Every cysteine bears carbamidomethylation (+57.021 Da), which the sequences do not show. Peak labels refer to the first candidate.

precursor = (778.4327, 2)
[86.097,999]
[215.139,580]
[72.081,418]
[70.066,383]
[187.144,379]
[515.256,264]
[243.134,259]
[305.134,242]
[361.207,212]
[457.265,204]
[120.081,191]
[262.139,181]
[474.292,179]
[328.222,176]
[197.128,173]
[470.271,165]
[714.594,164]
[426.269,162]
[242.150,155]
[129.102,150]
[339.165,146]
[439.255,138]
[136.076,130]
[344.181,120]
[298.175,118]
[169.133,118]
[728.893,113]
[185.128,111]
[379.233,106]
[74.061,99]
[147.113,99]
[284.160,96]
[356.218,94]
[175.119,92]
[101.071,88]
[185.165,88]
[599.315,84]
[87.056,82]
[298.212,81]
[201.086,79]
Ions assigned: {"immonium V": 72.08, "a1": 74.06, "immonium L/I": 86.10, "immonium N": 87.06, "y1-H2O": 129.10, "y1": 147.11, "a2": 187.14, "b2-H2O": 197.13, "b2": 215.14, "int(LE)": 243.13, "y2": 262.14, "b3": 328.22, "y3-NH3": 344.18, "int(ILE)": 356.22, "y3": 361.21, "b4-H2O": 439.26, "b4": 457.27, "y4": 474.29}
Interpretation: TILELGGNNAVIVDK (good)
Mods: none | Intensity explained: 59% | Bond coverage: 7 of 14 | Source protein: aldehyde dehydrogenase (NAD(+)) (CNAG_00735, J9VME7) | Organism: Cryptococcus neoformans | Neutral mass: 1554.851 Da | Order taken from the database: T1-I2, L5-V11

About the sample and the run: Organism: Cryptococcus neoformans VNI. The study asks how combined iron and copper exposure changes the cytoplasmic proteome of two clinical isolates of Cryptococcus neoformans var. grubii VNI with high and low pathogenicity. Each isolate was grown in minimal medium with or without 50 µM iron plus 500 µM copper, in four biological replicates, and the conditions were compared by label-free quantitative proteomics. Experimental condition: strain: clinical isolate 2807 (VNI); material: cytoplasmic protein extract of yeast cells; medium: minimal medium. Protease used: trypsin. Acquired on Q Exactive HF.